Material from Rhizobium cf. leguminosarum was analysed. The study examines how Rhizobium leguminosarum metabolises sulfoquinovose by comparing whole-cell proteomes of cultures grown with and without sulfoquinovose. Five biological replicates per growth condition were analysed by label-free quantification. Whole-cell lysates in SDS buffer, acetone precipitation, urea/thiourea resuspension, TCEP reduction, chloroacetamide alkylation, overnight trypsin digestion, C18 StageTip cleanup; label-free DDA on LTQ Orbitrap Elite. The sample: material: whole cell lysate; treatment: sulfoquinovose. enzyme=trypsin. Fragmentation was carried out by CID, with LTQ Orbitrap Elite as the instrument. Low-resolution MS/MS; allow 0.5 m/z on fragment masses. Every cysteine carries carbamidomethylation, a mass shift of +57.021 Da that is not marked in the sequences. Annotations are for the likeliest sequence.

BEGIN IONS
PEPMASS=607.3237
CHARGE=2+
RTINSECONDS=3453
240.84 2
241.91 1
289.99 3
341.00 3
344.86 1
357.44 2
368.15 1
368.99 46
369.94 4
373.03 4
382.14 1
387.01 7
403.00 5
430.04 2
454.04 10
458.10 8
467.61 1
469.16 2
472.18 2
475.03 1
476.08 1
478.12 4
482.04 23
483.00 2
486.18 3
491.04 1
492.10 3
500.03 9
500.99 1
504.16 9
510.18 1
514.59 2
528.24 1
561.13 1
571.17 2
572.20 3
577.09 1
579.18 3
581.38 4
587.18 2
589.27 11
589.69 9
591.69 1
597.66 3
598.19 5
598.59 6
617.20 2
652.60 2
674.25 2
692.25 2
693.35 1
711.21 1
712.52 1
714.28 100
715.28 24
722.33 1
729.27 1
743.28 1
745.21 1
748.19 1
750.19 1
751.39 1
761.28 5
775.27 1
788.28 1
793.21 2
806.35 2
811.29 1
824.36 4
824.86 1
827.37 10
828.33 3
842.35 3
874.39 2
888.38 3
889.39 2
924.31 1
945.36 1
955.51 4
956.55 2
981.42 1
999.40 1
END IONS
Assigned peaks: 289.99 is y2+; 368.99 is b3-H2O+; 387.01 is b3+; 403.00 is y3+; 478.12 is y8++; 482.04 is b4-H2O+; 486.18 is y4-H2O+; 500.03 is b4+; 500.99 is b4+ M+1; 504.16 is y4+; 579.18 is b5-H2O+; 598.19 is precursor-H2O++; 617.20 is y5+; 714.28 is y6+; 715.28 is y6+ M+1; 793.21 is b7-H2O+; 827.37 is y7+; 828.33 is y7+ M+1; 955.51 is y8+; 956.55 is y8+ M+1
First choice: EEQLPLTLDR (99%)
PTMs: none | Elemental formula: C52H88N14O19 | Mass error: -1.8 ppm | Matched intensity: 64% | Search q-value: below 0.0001 | Residues whose order the peaks leave open: D9-R10